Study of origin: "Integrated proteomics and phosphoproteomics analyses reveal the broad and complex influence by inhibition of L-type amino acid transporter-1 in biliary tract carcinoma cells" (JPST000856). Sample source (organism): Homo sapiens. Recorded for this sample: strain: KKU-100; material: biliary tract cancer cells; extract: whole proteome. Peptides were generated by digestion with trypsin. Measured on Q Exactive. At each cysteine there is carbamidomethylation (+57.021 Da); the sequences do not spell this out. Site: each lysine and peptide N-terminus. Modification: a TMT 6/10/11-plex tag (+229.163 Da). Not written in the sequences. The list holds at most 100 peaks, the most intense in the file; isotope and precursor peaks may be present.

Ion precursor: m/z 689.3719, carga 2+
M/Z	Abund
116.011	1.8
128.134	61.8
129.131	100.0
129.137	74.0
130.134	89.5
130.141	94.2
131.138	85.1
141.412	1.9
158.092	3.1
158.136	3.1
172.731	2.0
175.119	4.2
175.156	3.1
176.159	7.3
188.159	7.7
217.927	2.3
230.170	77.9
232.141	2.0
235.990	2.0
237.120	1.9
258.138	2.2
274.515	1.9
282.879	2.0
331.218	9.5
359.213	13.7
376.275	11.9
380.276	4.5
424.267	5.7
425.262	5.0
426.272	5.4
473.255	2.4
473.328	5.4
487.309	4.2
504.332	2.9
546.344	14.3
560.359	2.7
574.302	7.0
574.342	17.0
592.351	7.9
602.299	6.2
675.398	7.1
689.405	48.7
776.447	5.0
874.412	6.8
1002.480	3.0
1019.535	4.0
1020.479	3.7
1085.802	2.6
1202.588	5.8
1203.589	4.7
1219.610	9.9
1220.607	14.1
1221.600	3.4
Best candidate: ENETGNQK, 0.99
Elemental formula: C51[13C]8H98N14[15N]2O21; Calculated monoisotopic mass: 1376.7302 Da; Share of listed intensity explained: 76%; Source protein: DnaJ homolog subfamily C member 14 (DNAJC14, Q6Y2X3); Location: 110-117; Taxon: Homo sapiens
Matched peaks: 129.131 -> reporter ion, 130.141 -> reporter ion, 130.134 -> reporter ion, 131.138 -> reporter ion, 230.170 -> intact tag, 129.137 -> reporter ion, 128.134 -> reporter ion, 359.213 -> b_1, 376.275 -> y_1, 331.218 -> a_1, 675.398 -> y_4, 574.302 -> a_3, 874.412 -> b_6, 602.299 -> b_3, 776.447 -> y_5, 487.309 -> y_2-NH3, 1019.535 -> y_7, 1002.480 -> b_7, 504.332 -> y_2, 473.255 -> b_2